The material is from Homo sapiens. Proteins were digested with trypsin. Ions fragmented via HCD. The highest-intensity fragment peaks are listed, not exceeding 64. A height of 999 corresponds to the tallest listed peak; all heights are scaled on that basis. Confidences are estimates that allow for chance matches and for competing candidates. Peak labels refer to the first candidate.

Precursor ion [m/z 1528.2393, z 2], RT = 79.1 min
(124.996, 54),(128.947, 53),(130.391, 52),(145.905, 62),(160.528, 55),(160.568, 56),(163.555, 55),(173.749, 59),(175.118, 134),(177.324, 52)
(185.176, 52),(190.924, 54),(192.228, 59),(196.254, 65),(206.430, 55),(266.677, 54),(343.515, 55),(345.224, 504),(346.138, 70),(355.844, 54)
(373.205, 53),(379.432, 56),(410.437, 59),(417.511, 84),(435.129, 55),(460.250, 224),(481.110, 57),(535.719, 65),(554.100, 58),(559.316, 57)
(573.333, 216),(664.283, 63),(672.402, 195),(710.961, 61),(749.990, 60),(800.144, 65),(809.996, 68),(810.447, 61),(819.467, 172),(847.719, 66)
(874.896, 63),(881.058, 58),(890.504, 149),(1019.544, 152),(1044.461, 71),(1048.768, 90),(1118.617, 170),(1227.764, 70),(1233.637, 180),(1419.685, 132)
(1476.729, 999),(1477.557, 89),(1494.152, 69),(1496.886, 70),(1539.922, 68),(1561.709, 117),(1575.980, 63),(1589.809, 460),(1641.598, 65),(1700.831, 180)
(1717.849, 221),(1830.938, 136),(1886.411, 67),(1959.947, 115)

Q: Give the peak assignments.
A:
m/z 175.12: y(1)
m/z 345.22: y(3)
m/z 460.25: y(4)
m/z 573.33: y(5)
m/z 672.40: y(6)
m/z 819.47: y(7)
m/z 890.50: y(8)
m/z 1019.54: y(9)
m/z 1118.62: y(10)
m/z 1233.64: y(11)
m/z 1419.69: y(13)
m/z 1476.73: y(14)
m/z 1589.81: y(15)
m/z 1717.85: y(16)
m/z 1830.94: y(17)
m/z 1700.83: y(16)-NH3
m/z 1561.71: b(13)-H2O

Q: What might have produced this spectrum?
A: EISFDTM(+15.99)QQELQIGADDVEAFVIDAVR - near certain, 99%

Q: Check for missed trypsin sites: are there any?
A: None were missed.

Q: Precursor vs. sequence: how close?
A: Taking 1528.2319 as the calculated m/z, the error equals +4.9 ppm.

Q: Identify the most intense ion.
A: Peak at m/z 1476.729, assigned y(14): the last 14 residues (GADDVEAFVIDAVR), charge 1+.

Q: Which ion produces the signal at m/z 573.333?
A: The peak at m/z 573.333 belongs to y(5), i.e. the last 5 residues (IDAVR), charge 1+.